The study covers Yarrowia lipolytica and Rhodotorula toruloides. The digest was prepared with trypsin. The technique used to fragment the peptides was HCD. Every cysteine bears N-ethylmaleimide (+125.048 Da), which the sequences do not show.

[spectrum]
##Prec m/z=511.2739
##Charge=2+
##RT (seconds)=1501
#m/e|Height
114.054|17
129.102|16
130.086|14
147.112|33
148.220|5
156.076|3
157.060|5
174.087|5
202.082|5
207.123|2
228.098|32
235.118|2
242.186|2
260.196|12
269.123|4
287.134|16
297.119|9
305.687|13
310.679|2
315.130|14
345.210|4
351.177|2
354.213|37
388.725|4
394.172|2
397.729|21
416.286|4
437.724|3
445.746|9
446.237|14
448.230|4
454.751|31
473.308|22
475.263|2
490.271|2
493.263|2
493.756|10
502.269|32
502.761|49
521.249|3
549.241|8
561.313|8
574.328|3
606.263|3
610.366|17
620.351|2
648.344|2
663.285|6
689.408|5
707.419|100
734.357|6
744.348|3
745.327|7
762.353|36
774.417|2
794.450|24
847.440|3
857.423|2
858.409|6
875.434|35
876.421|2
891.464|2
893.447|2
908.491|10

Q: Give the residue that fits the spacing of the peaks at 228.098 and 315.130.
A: The gap comes to 87.032. The residue that fits is serine (S), residue mass 87.032.

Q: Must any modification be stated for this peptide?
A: Yes, this peptide carries acetylation on the N-terminus.

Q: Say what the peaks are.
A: 147.112 is y1, 260.196 is y2, 416.286 is y4, 473.308 is y5, 610.366 is y6, 305.687 is y6^2+, 707.419 is y7, 354.213 is y7^2+, 794.450 is y8, 397.729 is y8^2+, 908.491 is y9, 454.751 is y9^2+, 114.054 is b1, 228.098 is b2, 315.130 is b3, 549.241 is b5, 606.263 is b6, 663.285 is b7, 762.353 is b8, 875.434 is b9, 129.102 is y1-H2O, 130.086 is y1-NH3, 242.186 is y2-H2O, 388.725 is y8-H2O^2+, 891.464 is y9-NH3, 445.746 is y9-H2O^2+, 446.237 is y9-NH3^2+, 297.119 is b3-H2O, 394.172 is b4-H2O, 744.348 is b8-H2O, 745.327 is b8-NH3, 857.423 is b9-H2O, 858.409 is b9-NH3, 287.134 is a3, 521.249 is a5, 734.357 is a8, 847.440 is a9, 502.269 is prec-H2O^2+, 502.761 is prec-NH3^2+, 174.087 is int. NS-CO, 202.082 is int. NS, 207.123 is int. PH-CO, 235.118 is int. PH, 351.177 is int. HGGV, 448.230 is int. PHGGV, 561.313 is int. PHGGVL

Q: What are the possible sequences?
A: {"[Acetyl]-ANSPHGGVLK": "99%"}

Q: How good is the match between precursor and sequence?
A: The computed m/z is 511.2749; the error is therefore -2.0 ppm.

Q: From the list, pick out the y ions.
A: y1, y2, y4, y5, y6, y7, y8 and y9.

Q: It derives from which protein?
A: Sulfate adenylyltransferase (MET3, A0A061AY81, Rhodotorula toruloides), residues 2 to 11.